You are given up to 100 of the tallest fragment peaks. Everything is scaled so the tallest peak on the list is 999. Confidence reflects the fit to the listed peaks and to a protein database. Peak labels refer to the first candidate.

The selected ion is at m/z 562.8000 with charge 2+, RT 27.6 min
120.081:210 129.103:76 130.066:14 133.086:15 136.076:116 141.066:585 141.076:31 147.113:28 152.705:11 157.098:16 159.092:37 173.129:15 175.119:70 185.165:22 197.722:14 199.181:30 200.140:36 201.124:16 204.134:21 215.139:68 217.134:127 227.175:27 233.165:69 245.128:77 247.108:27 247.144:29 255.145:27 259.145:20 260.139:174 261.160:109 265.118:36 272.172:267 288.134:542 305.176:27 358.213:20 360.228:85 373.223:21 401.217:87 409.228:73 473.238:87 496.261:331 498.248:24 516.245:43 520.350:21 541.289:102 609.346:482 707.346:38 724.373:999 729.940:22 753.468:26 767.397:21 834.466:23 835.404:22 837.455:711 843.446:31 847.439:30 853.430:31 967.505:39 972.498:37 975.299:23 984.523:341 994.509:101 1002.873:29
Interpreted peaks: 175.119 is y1 +R | 272.172 is y2 +P | 409.228 is y3 +H | 496.261 is y4 +S | 609.346 is y5 +L | 305.176 is y5 2+ | 724.373 is y6 +D | 837.455 is y7 +L | 984.523 is y8 +F | 141.066 is b1 +(carb)-P | 288.134 is b2 +F | 401.217 is b3 +L | 516.245 is b4 +D | 255.145 is y2-NH3 | 707.346 is y6-NH3 | 967.505 is y8-NH3 | 835.404 is b7-H2O | 260.139 is a2 | 373.223 is a3 | 173.129 is LS-CO internal | 201.124 is LS internal | 233.165 is FL-CO internal | 261.160 is FL internal | 120.081 is imm(F)
Plausible peptides:
1. (carb)-PFLDLSHPR (0.99)
Modified residues: carbamylation on the N-terminus | Precursor mass error: +7.1 ppm | Source protein: ATP-binding cassette sub-family D member 3 (ABCD3, P28288) | Organism: Homo sapiens | Precursor neutral mass: 1123.585 Da

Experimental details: organism=Homo sapiens. Experimental condition: run type: fraction series; strain: HEK293; material: cells; fraction: 12. Digested with trypsin. Fragmentation technique: HCD.